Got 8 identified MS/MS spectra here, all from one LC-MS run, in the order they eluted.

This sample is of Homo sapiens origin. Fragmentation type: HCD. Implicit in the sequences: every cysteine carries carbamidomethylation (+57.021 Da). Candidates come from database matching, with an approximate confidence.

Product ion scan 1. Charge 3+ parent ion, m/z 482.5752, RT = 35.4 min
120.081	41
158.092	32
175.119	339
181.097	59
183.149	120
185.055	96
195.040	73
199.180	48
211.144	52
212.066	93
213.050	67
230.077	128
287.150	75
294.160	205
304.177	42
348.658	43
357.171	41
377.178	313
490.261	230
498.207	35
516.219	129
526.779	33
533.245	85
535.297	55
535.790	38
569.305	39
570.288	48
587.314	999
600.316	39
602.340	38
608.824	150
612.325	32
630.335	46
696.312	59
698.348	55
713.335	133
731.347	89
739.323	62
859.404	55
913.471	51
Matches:
* DNFRPTQPLSDR: confident
Mass error: -1.5 ppm
Fragment assignments:
* 175.119 = y1
* 377.178 = y3
* 490.261 = y4
* 587.314 = y5
* 294.160 = y5 2+
* 913.471 = y8
* 608.824 = y10 2+
* 230.077 = b2
* 533.245 = b4
* 731.347 = b6
* 859.404 = b7
* 158.092 = y1-NH3
* 569.305 = y5-H2O
* 570.288 = y5-NH3
* 698.348 = y6-NH3
* 526.779 = y9-NH3 2+
* 600.316 = y10-NH3 2+
* 212.066 = b2-H2O
* 213.050 = b2-NH3
* 516.219 = b4-NH3
* 713.335 = b6-H2O
* 357.171 = b6-H2O 2+
* 183.149 = int. PL-CO
* 211.144 = int. PL
* 304.177 = int. FR
* 120.081 = imm(F)

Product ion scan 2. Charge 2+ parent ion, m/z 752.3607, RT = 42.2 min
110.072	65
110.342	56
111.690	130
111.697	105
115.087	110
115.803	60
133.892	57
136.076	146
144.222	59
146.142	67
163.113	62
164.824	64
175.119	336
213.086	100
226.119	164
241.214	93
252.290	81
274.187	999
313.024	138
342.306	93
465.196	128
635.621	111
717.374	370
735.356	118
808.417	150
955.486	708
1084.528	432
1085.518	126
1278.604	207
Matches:
* PQGHEFELYEVR: confident
Mass error: -5.7 ppm
Fragment assignments:
* 175.119 = y1
* 274.187 = y2
* 808.417 = y6
* 955.486 = y7
* 1084.528 = y8
* 1278.604 = y10
* 226.119 = b2
* 110.072 = imm(H)
* 136.076 = imm(Y)

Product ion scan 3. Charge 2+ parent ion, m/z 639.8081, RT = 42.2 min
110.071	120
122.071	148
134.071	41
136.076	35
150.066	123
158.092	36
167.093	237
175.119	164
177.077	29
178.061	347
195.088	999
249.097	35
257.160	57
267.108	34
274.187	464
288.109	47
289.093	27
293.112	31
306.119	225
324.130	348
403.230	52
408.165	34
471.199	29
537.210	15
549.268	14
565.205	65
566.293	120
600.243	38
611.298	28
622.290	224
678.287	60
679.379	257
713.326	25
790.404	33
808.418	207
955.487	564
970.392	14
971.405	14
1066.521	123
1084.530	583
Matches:
* GHEFELYEVR: confident
Mass error: -1.9 ppm
Fragment assignments:
* 175.119 = y1
* 274.187 = y2
* 403.230 = y3
* 566.293 = y4
* 679.379 = y5
* 808.418 = y6
* 955.487 = y7
* 1084.530 = y8
* 611.298 = y9 2+
* 195.088 = b2
* 324.130 = b3
* 471.199 = b4
* 600.243 = b5
* 713.326 = b6
* 158.092 = y1-NH3
* 257.160 = y2-NH3
* 549.268 = y4-NH3
* 790.404 = y6-H2O
* 1066.521 = y8-H2O
* 177.077 = b2-H2O
* 306.119 = b3-H2O
* 167.093 = a2
* 249.097 = int. HE-H2O
* 267.108 = int. HE
* 293.112 = int. YE
* 110.071 = imm(H)
* 136.076 = imm(Y)

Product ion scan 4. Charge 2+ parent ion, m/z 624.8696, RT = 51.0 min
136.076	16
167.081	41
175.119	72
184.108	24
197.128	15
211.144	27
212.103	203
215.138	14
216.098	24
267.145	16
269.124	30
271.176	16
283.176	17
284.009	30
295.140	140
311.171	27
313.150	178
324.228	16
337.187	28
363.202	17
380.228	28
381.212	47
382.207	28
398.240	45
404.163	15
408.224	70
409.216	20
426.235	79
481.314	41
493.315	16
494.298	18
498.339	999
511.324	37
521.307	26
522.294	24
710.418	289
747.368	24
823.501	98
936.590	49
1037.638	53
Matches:
* PNTLLPDPLLR: confident
Mass error: +0.7 ppm
Fragment assignments:
* 175.119 = y1
* 498.339 = y4
* 710.418 = y6
* 823.501 = y7
* 936.590 = y8
* 1037.638 = y9
* 212.103 = b2
* 313.150 = b3
* 426.235 = b4
* 271.176 = y2-NH3
* 481.314 = y4-NH3
* 295.140 = b3-H2O
* 408.224 = b4-H2O
* 521.307 = b5-H2O
* 522.294 = b5-NH3
* 184.108 = a2
* 398.240 = a4
* 197.128 = int. TL-H2O
* 211.144 = int. LP
* 215.138 = int. TL
* 216.098 = int. NT
* 324.228 = int. LLP

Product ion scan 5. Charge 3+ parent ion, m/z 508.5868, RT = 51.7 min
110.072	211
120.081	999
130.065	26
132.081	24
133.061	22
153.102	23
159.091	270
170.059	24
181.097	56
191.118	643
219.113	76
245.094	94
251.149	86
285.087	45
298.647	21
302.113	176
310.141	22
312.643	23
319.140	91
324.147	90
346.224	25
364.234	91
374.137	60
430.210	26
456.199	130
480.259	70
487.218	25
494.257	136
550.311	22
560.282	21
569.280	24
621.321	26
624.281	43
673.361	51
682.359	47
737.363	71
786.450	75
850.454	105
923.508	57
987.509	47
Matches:
* AFPM(+15.99)ELHLIHWN: confident
Mass error: -0.4 ppm
Fragment assignments:
* 133.061 = y1
* 319.140 = y2
* 456.199 = y3
* 569.280 = y4
* 219.113 = b2
* 302.113 = y2-NH3
* 191.118 = a2
* 245.094 = int. PM(+15.99)
* 251.149 = int. LH
* 324.147 = int. HW
* 364.234 = int. LHL
* 374.137 = int. PM(+15.99)E
* 487.218 = int. PM(+15.99)EL
* 550.311 = int. LIHW
* 624.281 = int. PM(+15.99)ELH
* 737.363 = int. PM(+15.99)ELHL
* 110.072 = imm(H)
* 120.081 = imm(F)
* 159.091 = imm(W)

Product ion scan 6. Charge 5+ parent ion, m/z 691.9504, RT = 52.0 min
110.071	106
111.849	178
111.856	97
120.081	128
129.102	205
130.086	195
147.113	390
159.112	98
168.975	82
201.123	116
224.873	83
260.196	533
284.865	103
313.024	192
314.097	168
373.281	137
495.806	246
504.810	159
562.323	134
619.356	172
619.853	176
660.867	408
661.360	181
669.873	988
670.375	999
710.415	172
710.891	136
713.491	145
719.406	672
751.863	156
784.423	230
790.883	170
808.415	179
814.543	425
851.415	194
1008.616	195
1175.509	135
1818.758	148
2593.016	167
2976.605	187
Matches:
* (+42.01)-LDVRLSPNYVVCRDCEVTNDGHTIQVILK: probable
Mass error: -5.2 ppm
Fragment assignments:
* 147.113 = y1
* 260.196 = y2
* 373.281 = y3
* 713.491 = y6
* 814.543 = y7
* 1008.616 = y9
* 504.810 = y9 2+
* 562.323 = y10 2+
* 619.356 = y11 2+
* 669.873 = y12 2+
* 719.406 = y13 2+
* 129.102 = y1-H2O
* 130.086 = y1-NH3
* 495.806 = y9-H2O 2+
* 660.867 = y12-H2O 2+
* 661.360 = y12-NH3 2+
* 710.891 = y13-NH3 2+
* 201.123 = int. LS
* 110.071 = imm(H)
* 619.853 = y11 2+ M+1
* 670.375 = y12 2+ M+1

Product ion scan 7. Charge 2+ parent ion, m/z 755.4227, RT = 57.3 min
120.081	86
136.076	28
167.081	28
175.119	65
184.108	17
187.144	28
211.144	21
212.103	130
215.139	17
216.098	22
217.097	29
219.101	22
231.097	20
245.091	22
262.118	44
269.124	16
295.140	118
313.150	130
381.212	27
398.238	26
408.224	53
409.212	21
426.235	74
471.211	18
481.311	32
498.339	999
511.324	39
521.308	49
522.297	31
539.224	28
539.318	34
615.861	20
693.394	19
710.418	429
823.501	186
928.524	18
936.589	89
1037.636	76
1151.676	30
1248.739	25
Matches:
* FNPNTLLPDPLLR: confident
Mass error: -2.8 ppm
Fragment assignments:
* 175.119 = y1
* 498.339 = y4
* 710.418 = y6
* 823.501 = y7
* 936.589 = y8
* 1037.636 = y9
* 1151.676 = y10
* 1248.739 = y11
* 262.118 = b2
* 481.311 = y4-NH3
* 693.394 = y6-NH3
* 615.861 = y11-H2O 2+
* 245.091 = b2-NH3
* 184.108 = int. NP-CO
* 187.144 = int. TL-CO
* 211.144 = int. LP
* 212.103 = int. NP
* 215.139 = int. TL
* 216.098 = int. NT
* 295.140 = int. PNT-H2O
* 313.150 = int. PNT
* 426.235 = int. PNTL
* 539.318 = int. PNTLL
* 120.081 = imm(F)

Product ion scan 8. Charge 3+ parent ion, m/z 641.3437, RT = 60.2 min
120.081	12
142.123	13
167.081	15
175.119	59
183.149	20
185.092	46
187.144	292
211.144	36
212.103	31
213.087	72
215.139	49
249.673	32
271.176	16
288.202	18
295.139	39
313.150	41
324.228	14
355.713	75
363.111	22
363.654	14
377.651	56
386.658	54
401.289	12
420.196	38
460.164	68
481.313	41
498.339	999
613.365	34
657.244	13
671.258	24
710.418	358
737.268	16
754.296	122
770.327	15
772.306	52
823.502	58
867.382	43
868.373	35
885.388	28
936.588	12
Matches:
* (+42.01)-IPCFNPNTLLPDPLLR: confident
Mass error: -2.0 ppm
Fragment assignments:
* 175.119 = y1
* 288.202 = y2
* 401.289 = y3
* 498.339 = y4
* 249.673 = y4 2+
* 613.365 = y5
* 710.418 = y6
* 355.713 = y6 2+
* 823.502 = y7
* 936.588 = y8
* 885.388 = b7
* 271.176 = y2-NH3
* 481.313 = y4-NH3
* 867.382 = b7-H2O
* 183.149 = int. LP-CO
* 185.092 = int. PD-CO
* 187.144 = int. TL-CO
* 211.144 = int. LP
* 212.103 = int. NP
* 213.087 = int. PD
* 215.139 = int. TL
* 295.139 = int. PNT-H2O
* 313.150 = int. PNT
* 324.228 = int. LLP
* 120.081 = imm(F)